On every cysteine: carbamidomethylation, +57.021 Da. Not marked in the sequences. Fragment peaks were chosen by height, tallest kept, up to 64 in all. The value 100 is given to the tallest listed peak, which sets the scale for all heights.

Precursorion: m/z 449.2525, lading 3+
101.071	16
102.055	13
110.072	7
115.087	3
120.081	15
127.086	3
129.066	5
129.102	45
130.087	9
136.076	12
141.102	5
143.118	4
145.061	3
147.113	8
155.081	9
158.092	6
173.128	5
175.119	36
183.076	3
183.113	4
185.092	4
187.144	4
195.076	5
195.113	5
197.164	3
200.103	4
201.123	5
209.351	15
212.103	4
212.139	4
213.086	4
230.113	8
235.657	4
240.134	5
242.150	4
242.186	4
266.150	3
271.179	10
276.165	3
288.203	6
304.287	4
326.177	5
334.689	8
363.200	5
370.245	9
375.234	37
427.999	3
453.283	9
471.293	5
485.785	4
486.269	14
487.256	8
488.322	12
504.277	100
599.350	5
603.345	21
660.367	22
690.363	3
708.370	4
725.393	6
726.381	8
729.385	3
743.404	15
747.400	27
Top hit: KIQTQSGVESIR
ID confidence: very high
Molecular formula: C56H100N18O20
Monoisotopic mass: 1344.7361 Da
Precursor mass error: -0.3 ppm
Cleavages seen: 10 of 11
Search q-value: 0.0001
Species: Toxoplasma gondii
Precursor neutral mass: 1344.736 Da
Explained peaks:
504.277 → y4
375.234 → y3
175.119 → y1
747.400 → y7
660.367 → y6
603.345 → y5
101.071 → imm(Q)
743.404 → b7
486.269 → y4-H2O
102.055 → imm(E)
271.179 → y2-NH3
453.283 → b4-H2O
370.245 → b3
334.689 → b6-H2O²⁺
487.256 → y4-NH3
726.381 → b7-NH3
230.113 → int(QT)
158.092 → y1-NH3
288.203 → y2
725.393 → b7-H2O
471.293 → b4
363.200 → b7-H2O²⁺
201.123 → int(SI)
599.350 → b5
173.128 → int(SI-CO)
242.150 → int(IQ)
242.186 → b2
183.113 → int(SI-H2O)
212.103 → int(QT-H2O)
145.061 → int(SG)
729.385 → y7-H2O

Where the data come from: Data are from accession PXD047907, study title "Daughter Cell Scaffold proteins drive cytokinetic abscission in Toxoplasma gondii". Taxon: Toxoplasma gondii GT1. Enzyme: trypsin. Instrument for these spectra: Q Exactive.